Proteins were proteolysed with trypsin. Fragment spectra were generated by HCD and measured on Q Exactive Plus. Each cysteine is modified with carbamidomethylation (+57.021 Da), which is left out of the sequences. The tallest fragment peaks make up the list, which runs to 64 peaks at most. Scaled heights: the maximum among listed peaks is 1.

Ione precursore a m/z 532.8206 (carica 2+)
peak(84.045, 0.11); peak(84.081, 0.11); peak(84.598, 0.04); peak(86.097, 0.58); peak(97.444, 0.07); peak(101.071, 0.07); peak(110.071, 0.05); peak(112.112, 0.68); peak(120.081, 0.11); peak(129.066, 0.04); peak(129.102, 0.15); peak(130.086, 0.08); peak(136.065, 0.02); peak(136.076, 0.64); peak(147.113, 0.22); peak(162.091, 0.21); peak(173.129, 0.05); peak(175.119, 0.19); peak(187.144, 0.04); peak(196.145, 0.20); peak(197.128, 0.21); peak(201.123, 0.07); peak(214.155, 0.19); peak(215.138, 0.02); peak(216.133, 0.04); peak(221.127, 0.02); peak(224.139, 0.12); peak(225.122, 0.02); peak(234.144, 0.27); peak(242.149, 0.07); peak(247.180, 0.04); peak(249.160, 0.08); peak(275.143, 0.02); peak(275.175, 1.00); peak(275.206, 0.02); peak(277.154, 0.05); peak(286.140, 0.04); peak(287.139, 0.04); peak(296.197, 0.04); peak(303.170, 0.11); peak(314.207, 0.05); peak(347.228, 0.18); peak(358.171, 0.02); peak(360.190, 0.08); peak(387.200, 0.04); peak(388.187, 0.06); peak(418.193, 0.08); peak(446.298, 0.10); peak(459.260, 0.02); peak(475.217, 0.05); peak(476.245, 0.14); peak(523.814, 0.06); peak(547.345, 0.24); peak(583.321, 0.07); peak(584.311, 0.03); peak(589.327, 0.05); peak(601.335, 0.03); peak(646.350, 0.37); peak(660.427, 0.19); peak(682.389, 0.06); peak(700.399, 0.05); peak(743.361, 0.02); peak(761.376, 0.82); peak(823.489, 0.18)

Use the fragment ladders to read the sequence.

Neutral precursor mass: 1063.627 Da, from m/z 532.8206 at charge 2+.

y ladder as read from the C-terminus, with water plus a proton (19.018) as the base:
y1 147.113: +128.095 = K
y2 234.144: +87.031 = S
y3 347.228: +113.084 = L/I
y4 446.298: +99.070 = V
y5 547.345: +101.047 = T
y6 660.427: +113.082 = L/I
y7 823.489: +163.062 = Y
MH+ minus the last y ion: 241.14 = a gap consistent with L/I + Q

Together the steps give [241.14 Da]YLTVLSK, with each open stretch written as its mass. Any L could be I.

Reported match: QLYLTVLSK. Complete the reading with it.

Gap 241.14 -> QL (241.143)
The whole peptide comes to 1063.628 Da, against 1063.627 measured.

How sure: very strong
Annotation: {"Imm-Q-17": 84.045, "Imm-K-17": 84.081, "Imm-L/I": 86.097, "a1": 101.071, "y1-18": 129.102, "y1-17": 130.086, "Imm-Y": 136.076, "y1": 147.113, "a2": 214.155, "y4-17(2+)": 215.138, "y2-18": 216.133, "b2-18": 224.139, "b2-17": 225.122, "y2": 234.144, "b2": 242.149, "int. LTV-18": 296.197, "int. LTV": 314.207, "y3": 347.228, "b3-18": 387.200, "b3-17": 388.187, "y4": 446.298, "parent-18(2+)": 523.814, "y5": 547.345, "b5-18": 601.335, "y6": 660.427, "b6-18": 700.399, "y7": 823.489}